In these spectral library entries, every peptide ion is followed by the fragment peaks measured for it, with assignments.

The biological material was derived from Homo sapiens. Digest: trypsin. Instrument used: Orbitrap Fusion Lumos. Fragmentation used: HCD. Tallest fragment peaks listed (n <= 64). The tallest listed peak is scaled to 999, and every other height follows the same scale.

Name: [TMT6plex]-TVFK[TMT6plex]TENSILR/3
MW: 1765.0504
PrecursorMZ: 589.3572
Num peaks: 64
110.071 30
158.092 28 y1-NH3
175.119 174 y1
178.319 59
178.339 35
197.128 24
199.071 43
217.081 41
230.170 190 cleaved tag
271.177 32 y2-NH3
315.670 79
326.172 35
331.218 37 b1
345.194 34
347.670 29
376.276 210
377.182 64
395.192 41
429.725 41
432.229 38
467.809 27 b4 2+
507.317 188
539.293 63
545.313 109
561.969 32
567.971 999
574.683 67
582.855 59 b6 2+
602.360 34 y5
618.348 34
636.359 230
639.877 103 b7 2+
644.381 71
665.366 86
668.894 36 y9 2+
669.395 59
674.387 52 b8-H2O 2+
679.360 75
683.393 180 b8 2+
715.420 58
718.427 58 y10 2+
725.936 56
728.342 38
731.415 32
739.933 79 b9 2+
747.389 29
765.401 64
768.951 74
772.892 41
773.395 88
796.467 51
796.972 55
797.461 45
804.468 30
804.969 155
805.470 236
805.973 404
832.455 30 y7
841.415 31
844.461 53
852.436 36
1041.495 26
1072.571 31
1455.821 43
Conf.: 99%